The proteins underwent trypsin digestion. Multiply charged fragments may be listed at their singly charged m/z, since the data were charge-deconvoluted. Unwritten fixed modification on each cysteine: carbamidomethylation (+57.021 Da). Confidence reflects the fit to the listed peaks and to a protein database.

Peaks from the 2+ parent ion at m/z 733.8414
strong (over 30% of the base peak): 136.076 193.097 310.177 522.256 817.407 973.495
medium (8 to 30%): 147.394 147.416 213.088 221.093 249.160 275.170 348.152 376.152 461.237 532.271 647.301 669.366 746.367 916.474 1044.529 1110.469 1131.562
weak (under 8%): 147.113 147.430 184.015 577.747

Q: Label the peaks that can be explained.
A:
* 136.076 = imm Y
* 147.113 = y1
* 193.097 = a2
* 221.093 = b2
* 275.170 = y2
* 461.237 = y4
* 532.271 = y5
* 647.301 = y6
* 746.367 = y7
* 817.407 = y8
* 916.474 = y9
* 973.495 = y10
* 1044.529 = y11
* 1131.562 = y12

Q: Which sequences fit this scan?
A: GYDSAGVAVDAADQK (prob. 0.99)